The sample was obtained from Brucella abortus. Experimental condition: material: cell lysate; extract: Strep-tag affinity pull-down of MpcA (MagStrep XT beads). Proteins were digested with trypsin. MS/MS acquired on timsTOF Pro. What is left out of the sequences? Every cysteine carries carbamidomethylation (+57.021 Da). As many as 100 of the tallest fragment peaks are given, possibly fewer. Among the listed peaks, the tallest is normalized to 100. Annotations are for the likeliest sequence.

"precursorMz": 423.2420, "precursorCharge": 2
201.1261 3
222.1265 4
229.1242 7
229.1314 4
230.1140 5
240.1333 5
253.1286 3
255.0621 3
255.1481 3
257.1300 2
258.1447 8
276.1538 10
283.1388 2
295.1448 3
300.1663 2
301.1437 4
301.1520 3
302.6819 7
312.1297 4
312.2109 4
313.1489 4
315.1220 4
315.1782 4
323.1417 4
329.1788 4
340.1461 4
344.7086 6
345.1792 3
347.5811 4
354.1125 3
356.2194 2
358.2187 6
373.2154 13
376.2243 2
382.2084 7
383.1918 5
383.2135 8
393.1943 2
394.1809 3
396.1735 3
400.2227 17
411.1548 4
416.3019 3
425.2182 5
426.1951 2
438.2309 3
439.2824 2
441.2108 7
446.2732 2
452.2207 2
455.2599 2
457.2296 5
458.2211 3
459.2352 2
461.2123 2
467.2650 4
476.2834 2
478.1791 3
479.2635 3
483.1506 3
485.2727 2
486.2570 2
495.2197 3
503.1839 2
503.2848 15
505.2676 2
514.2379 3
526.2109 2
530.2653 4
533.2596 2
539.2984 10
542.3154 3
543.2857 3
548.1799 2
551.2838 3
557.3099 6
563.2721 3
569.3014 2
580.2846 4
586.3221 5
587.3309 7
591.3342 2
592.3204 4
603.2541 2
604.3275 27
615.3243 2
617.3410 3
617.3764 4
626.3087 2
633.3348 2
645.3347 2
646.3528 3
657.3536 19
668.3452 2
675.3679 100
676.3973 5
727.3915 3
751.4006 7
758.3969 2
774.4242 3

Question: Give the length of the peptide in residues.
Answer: Residues: 8.

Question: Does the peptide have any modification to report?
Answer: No, nothing to report.

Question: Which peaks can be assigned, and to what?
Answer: 276.1538 -> y(2) | 503.2848 -> y(4) | 604.3275 -> y(5) | 675.3679 -> y(6) | 774.4242 -> y(7) | 258.1447 -> y(2)-18 | 485.2727 -> y(4)-18 | 486.2570 -> y(4)-17 | 586.3221 -> y(5)-18 | 657.3536 -> y(6)-18 | 329.1788 -> y(6)-18(2+) | 283.1388 -> int. ATQ-18 | 301.1520 -> int. ATQ | 458.2211 -> int. TQVE

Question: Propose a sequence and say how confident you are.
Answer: AVATQVEK, probability 99%

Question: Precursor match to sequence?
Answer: Error +4.7 ppm vs. calculated m/z 423.2400.